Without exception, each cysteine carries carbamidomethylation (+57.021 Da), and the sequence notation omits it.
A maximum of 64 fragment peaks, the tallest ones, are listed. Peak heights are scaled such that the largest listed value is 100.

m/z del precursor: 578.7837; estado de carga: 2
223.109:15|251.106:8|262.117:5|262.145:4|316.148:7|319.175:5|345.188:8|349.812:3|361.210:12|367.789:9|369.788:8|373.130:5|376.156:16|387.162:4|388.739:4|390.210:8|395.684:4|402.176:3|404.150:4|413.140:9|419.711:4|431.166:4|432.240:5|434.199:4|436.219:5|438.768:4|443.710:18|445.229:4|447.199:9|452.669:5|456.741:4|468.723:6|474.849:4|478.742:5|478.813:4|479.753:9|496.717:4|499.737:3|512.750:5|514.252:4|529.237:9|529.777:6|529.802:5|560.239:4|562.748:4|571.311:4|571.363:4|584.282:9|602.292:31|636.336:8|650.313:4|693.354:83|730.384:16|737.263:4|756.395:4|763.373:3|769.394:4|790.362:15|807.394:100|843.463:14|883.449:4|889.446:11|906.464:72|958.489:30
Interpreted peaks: y2 = 262.145, y3 = 361.210, y4 = 432.240, y6 = 636.336, y7 = 693.354, y8 = 807.394, y9 = 906.464, b2 = 251.106, y8-NH3 = 790.362, y8-NH3^2 = 395.684, y9-NH3 = 889.446, y9-NH3^2 = 445.229, b6-H2O = 560.239, a2 = 223.109, int(GGF) = 262.117
Putative peptide: SYVNGGFAVDK 0.99
Calculated monoisotopic mass: 1155.5560 Da
Matched intensity: 50%
Bond coverage: 7 of 10
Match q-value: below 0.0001
Organism: Bos taurus
Order not shown by the fragments: S1-Y2, G6-F7, D10-K11

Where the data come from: This one is from Bos taurus. Digestion: trypsin. MS used: timsTOF.